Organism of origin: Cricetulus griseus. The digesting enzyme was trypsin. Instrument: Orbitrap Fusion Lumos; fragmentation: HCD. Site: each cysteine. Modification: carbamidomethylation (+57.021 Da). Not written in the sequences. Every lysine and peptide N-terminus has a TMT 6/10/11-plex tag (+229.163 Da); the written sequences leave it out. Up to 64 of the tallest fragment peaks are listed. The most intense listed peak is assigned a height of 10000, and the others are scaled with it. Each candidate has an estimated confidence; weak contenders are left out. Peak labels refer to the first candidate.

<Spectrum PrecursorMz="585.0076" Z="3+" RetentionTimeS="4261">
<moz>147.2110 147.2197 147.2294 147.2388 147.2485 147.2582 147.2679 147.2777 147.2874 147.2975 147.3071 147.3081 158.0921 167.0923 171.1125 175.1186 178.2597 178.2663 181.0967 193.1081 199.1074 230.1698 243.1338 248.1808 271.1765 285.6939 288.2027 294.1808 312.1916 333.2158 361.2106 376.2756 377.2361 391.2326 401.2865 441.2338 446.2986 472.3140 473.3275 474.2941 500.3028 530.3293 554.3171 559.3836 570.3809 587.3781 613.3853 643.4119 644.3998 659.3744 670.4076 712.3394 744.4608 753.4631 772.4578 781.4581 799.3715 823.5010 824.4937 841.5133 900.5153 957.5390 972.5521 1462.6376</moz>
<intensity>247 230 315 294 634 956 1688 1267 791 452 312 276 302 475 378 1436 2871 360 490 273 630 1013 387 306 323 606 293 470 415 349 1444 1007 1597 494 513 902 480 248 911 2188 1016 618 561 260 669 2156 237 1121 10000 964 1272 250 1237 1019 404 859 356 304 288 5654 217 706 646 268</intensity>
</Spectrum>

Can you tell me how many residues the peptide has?
Residue count: 13.

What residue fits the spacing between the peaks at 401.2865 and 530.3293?
The observed gap, 129.0428, agrees with the residue mass of glutamate (E), 129.0426.

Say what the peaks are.
175.1186 → y1
288.2027 → y2
401.2865 → y3
530.3293 → y4
643.4119 → y5
744.4608 → y6
841.5133 → y7
972.5521 → y8
361.2106 → b1
474.2941 → b2
587.3781 → b3
644.3998 → b4
781.4581 → b5
391.2326 → b5++
158.0921 → y1-NH3
271.1765 → y2-NH3
823.5010 → y7-H2O
824.4937 → y7-NH3
333.2158 → a1
446.2986 → a2
559.3836 → a3
753.4631 → a5
171.1125 → int(LG)
181.0967 → int(PT-H2O)
199.1074 → int(PT)
243.1338 → int(IE)
294.1808 → int(PTI-H2O)
312.1916 → int(PTI)
441.2338 → int(PTIE)
554.3171 → int(PTIEL)
230.1698 → intact tag

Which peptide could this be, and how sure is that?
  MLLGHMPTIELLR [99%]